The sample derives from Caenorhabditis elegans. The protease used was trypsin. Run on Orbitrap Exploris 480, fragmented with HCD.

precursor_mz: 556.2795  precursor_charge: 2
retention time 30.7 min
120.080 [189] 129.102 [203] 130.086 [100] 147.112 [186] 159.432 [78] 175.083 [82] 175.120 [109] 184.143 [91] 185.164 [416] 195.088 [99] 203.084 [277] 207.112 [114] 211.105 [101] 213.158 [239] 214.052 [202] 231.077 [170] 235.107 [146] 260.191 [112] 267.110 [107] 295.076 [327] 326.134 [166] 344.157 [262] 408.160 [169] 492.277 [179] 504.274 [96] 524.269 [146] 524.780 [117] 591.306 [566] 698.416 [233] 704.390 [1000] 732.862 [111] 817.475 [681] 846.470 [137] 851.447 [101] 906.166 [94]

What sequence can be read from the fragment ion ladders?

Neutral precursor mass: 1110.544 Da, from m/z 556.2795 at charge 2+.

The y series is read from the C-terminus and starts from water plus a proton (19.018):
y1 175.120: +156.102 = R
y? 504.274: +329.154 = a gap of unknown composition
y? 591.306: +87.032 = S
y? 704.390: +113.084 = L/I
y? 817.475: +113.085 = L/I
Beyond the last y ion, up to the whole peptide (MH+): 294.08 = possibly M(+15.99) + M(+15.99)

b series | from N-terminus | start H+ (1.007):
b2 295.076: +294.069 = possibly M(+15.99) + M(+15.99)
b3 408.160: +113.084 = L/I

That gives (294.069 Da)LLS(329.154 Da)R; these steps do not settle the rest. Leu and Ile weigh the same, so both are written L.

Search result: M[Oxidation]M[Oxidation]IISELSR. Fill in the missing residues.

Gap 294.069 -> M[Oxidation]M[Oxidation] (294.071)
Gap 329.154 -> ELS (329.159)
Total: 1110.541 Da calculated, 1110.544 Da from the precursor.

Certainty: 99%
Peak labels: y1 (175.12); b2-CH4SO (231.08); b2 (295.08); b3 (408.16); y4 (504.27); y5 (591.31); y6 (704.39); y7 (817.48)